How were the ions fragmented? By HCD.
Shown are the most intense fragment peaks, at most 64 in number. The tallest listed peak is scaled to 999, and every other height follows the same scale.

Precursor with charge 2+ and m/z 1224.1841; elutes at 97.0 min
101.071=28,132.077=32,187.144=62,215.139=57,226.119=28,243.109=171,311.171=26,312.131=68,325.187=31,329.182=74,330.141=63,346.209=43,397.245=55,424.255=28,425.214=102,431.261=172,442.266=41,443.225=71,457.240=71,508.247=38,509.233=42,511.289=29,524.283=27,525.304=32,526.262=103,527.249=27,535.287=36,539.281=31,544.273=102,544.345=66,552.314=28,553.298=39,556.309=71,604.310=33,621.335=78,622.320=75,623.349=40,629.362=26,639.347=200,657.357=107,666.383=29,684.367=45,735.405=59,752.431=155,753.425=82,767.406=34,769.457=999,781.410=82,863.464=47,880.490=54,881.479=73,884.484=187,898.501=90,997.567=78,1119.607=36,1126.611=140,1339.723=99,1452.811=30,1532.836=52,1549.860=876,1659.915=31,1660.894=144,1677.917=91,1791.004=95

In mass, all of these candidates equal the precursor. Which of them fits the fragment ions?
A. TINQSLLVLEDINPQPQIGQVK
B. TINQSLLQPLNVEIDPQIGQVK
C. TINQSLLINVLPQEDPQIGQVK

The answer is B, TINQSLLQPLNVEIDPQIGQVK. Count the b and y ions that match: 11 for A, 17 for B and 12 for C.

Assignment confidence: high, 99%
Explained peaks: 431.261 y4, 544.345 y5 +I, 769.457 y7 +PQ, 884.484 y8 +D, 997.567 y9 +I, 1126.611 y10 +E, 1339.723 y12 +NV, 1452.811 y13 +L, 1549.860 y14 +P, 1677.917 y15 +Q, 1791.004 y16 +L, 215.139 b2 +TI, 329.182 b3 +N, 457.240 b4 +Q, 544.273 b5 +S, 657.357 b6 +L, 898.501 b8 +LQ, 1532.836 y14-NH3, 1659.915 y15-H2O, 311.171 b3-H2O, 526.262 b5-H2O, 527.249 b5-NH3, 639.347 b6-H2O, 752.431 b7-H2O, 880.490 b8-H2O, 881.479 b8-NH3, 1660.894 b15-H2O, 187.144 a2, 629.362 a6, 226.119 internal QP, 243.109 internal NQ, 312.131 internal NQS-H2O, 325.187 internal PLN, 330.141 internal NQS, 424.255 internal PLNV, 442.266 internal QSLL, 443.225 internal INQS, 524.283 internal PQIGQ, 553.298 internal PLNVE, 623.349 internal PQIGQV, 666.383 internal PLNVEI, 101.071 imm. Q